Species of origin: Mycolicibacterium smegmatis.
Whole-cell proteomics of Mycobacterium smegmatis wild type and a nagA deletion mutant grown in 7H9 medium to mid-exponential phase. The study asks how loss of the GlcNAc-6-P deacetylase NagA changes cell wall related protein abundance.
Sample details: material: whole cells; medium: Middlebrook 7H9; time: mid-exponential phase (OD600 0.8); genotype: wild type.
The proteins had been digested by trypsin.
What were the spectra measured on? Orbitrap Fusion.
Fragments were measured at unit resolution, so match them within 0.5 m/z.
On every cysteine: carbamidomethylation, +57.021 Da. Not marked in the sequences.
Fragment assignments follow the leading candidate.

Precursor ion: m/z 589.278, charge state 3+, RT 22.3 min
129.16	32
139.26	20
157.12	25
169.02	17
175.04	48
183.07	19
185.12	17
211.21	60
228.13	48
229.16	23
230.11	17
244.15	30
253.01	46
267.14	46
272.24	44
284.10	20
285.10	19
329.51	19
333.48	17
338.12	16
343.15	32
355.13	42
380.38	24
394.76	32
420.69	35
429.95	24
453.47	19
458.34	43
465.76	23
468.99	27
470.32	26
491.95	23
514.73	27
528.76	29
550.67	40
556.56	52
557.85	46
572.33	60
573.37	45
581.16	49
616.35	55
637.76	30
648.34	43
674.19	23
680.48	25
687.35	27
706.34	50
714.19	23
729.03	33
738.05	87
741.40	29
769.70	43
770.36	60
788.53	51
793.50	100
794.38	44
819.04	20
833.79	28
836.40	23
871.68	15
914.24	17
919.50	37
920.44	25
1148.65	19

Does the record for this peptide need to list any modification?
Yes, list oxidation on M6.

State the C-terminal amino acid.
Arginine (R)

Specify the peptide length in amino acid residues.
16 residues long.

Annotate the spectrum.
175.04 -> y(1) +R, 272.24 -> y(2) +P, 343.15 -> y(3) +A, 572.33 -> y(5) +KT, 687.35 -> y(6) +D, 788.53 -> y(7) +T, 394.76 -> y(7)++, 919.50 -> y(8) +M, 1148.65 -> y(10) +TQ, 648.34 -> y(11)++ +M(ox), 741.40 -> y(13)++ +AD, 769.70 -> y(14)++ +G, 833.79 -> y(15)++ +Q, 556.56 -> y(15)+++, 228.13 -> b(2) +VQ, 157.12 -> y(1)-H2O, 267.14 -> b(3)-H2O, 338.12 -> b(4)-H2O, 920.44 -> y(8) isotope

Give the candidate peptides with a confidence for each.
VQGADM(ox)TQMTDKTAPR (confidence 0.95)